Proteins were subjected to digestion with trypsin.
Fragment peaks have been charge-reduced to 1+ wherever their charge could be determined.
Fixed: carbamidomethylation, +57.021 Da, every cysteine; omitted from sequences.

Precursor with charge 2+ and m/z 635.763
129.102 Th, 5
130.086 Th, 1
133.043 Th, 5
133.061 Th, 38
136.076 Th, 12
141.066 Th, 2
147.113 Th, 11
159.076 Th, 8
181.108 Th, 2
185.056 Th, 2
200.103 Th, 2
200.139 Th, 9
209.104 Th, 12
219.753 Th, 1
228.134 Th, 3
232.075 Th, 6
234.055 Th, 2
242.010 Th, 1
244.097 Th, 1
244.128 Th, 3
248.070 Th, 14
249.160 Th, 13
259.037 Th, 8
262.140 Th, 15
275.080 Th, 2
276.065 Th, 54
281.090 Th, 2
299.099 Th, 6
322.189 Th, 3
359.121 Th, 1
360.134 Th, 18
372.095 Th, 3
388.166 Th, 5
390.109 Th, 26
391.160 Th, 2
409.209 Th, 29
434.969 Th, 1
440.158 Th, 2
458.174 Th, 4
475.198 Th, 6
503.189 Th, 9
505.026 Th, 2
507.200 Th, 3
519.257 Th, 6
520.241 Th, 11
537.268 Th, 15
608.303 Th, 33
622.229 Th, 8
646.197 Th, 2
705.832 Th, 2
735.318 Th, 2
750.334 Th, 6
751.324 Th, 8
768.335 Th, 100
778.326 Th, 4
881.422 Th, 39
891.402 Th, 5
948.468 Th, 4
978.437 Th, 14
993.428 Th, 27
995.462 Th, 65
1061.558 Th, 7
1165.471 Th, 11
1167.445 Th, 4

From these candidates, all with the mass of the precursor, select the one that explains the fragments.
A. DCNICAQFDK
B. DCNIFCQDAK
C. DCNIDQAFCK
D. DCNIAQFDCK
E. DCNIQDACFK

Pick A, DCNICAQFDK. Matched b and y fragment ions: 11 for A, 7 for B, 7 for C, 7 for D and 7 for E.

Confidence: 0.99
Assignments:
ion	m/z
y(1)-H2O	129.102
y(1)-NH3	130.086
Imm-C(cam)	133.043
y(1)	147.113
int(AQ)	200.103
int(NI-CO)	200.139
int(NI)	228.134
int(CA)	232.075
y(2)-H2O	244.128
a(2)	248.070
y(2)	262.140
int(CN)	275.080
b(2)	276.065
int(CAQ)	360.134
b(3)-H2O	372.095
int(CNI)	388.166
b(3)	390.109
int(QFD)	391.160
y(3)	409.209
a(4)	475.198
b(4)	503.189
int(CAQF)	507.200
y(4)-H2O	519.257
y(4)-NH3	520.241
y(4)	537.268
y(5)	608.303
b(5)-NH3	646.197
y(6)	768.335
y(7)	881.422
y(8)-NH3	978.437
y(8)	995.462